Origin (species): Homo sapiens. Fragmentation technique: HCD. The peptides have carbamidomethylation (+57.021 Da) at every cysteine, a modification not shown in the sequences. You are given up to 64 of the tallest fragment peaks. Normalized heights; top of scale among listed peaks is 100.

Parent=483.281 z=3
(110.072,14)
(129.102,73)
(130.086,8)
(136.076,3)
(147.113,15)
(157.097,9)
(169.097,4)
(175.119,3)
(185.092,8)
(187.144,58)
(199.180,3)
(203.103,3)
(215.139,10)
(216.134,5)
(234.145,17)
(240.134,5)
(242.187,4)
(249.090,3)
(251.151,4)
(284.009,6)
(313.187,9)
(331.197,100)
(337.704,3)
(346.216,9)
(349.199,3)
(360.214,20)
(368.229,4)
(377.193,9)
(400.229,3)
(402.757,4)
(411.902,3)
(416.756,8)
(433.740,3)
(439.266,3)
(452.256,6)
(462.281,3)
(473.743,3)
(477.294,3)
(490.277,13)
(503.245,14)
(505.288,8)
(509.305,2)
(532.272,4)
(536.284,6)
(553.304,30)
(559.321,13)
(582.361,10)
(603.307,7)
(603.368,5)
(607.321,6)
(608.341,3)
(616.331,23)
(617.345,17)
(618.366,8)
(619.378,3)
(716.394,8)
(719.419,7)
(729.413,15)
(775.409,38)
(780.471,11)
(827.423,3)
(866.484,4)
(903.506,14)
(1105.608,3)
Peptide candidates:
#1 TLKPAAHLIGDPSK | secure
Modifications: none
Monoisotopic mass: 1446.8195 Da
Matched intensity: 74%
Cleavages seen: 9 of 13
Source protein: Lymphotoxin-alpha (LTA, P01374)
Neutral mass: 1446.821 Da
Stretches of unproven order: T1-L2, P4-A6, G10-D11
Assigned peaks:
imm. H: 110.072
y1-H2O: 129.102
y1-NH3: 130.086
y1: 147.113
y3-H2O++: 157.097
internal-PA: 169.097
internal-PS: 185.092
a2: 187.144
b2: 215.139
y2-H2O: 216.134
y2: 234.145
internal-PAA: 240.134
internal-LK: 242.187
internal-HL: 251.151
y3-H2O: 313.187
y3: 331.197
b7++: 360.214
internal-KPAA: 368.229
internal-PAAH: 377.193
y12+++: 411.902
b8++: 416.756
y8++: 433.740
internal-PAAHL: 490.277
y5: 503.245
y11++: 553.304
b11++: 559.321
b6: 582.361
y12-H2O++: 608.341
y6: 616.331
y12++: 617.345
b7: 719.419
y7: 729.413
y11: 1105.608